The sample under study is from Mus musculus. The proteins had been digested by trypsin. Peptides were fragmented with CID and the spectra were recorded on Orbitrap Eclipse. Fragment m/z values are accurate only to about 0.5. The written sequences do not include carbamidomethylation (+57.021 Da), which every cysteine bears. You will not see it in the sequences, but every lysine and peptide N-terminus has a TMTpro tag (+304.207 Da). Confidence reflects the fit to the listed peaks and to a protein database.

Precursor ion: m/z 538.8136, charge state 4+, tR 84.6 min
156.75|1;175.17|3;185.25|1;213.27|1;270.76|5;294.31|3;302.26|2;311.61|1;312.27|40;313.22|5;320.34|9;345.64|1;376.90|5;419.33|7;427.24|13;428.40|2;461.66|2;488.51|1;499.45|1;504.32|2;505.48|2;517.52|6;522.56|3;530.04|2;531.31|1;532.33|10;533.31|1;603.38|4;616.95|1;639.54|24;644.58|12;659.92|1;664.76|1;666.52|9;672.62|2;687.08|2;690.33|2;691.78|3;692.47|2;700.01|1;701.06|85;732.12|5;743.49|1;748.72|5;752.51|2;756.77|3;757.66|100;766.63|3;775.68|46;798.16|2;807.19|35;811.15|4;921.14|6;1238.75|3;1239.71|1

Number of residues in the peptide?
The peptide is 17 residues long.

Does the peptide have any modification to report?
No, nothing to report.

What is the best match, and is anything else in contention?
NIASMVRPGGLLVIDHR - very high

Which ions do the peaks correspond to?
175.17 [y1], 270.76 [y4^2], 294.31 [y2-H2O], 312.27 [y2], 320.34 [y5^2], 376.90 [y6^2], 419.33 [b1], 427.24 [y3], 428.40 [y3 M+1], 517.52 [y14^3], 532.33 [b2], 533.31 [b2 M+1], 603.38 [b3], 639.54 [y5], 644.58 [b10^2], 666.52 [y12^2], 701.06 [b11^2], 732.12 [y13^2], 748.72 [b12-H2O^2], 752.51 [y6], 757.66 [b12^2], 766.63 [y14-H2O^2], 775.68 [y14^2], 798.16 [b13-H2O^2], 807.19 [b13^2], 811.15 [y15^2], 921.14 [b15^2]

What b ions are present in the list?
b1, b2, b3, b10, b11, b12, b13 and b15.

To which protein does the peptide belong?
Glycine N-methyltransferase (Gnmt, Q9QXF8), residues 160 to 176.